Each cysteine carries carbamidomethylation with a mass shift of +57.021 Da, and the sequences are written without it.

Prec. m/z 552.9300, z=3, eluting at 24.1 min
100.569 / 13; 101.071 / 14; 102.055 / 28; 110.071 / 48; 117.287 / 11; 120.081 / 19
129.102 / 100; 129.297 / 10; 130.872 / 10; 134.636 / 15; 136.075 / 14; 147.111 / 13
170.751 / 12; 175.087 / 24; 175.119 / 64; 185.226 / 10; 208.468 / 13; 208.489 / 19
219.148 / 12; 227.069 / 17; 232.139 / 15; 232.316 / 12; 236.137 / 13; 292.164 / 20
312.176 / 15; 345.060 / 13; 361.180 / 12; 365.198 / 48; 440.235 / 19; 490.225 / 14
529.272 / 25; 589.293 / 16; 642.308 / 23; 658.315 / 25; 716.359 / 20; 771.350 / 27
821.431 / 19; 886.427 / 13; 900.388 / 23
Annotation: y1 175.119; y2 312.176; y3 440.235; y4 642.308; y5 771.350; y6 900.388; b4 529.272; b5 658.315; b7 886.427; Imm-Q 101.071; Imm-E 102.055; Imm-H 110.071
Ranking: {"RKEDEVEEW[Oxidation]QHR": "probable"}
Modifications: oxidation on W9; Calculated monoisotopic mass: 1655.7652 Da; Error: +1.8 ppm; Explained intensity: 39%; Cleavages seen: 8 of 11; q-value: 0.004; Protein match: Ezrin (EZR, P15311); Residues: 437-448; Measured neutral mass: 1655.768 Da

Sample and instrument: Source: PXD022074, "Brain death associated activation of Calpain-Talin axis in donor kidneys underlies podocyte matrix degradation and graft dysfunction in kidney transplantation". Sample from Homo sapiens. Digestion was done with trypsin. The instrument was Q Exactive HF.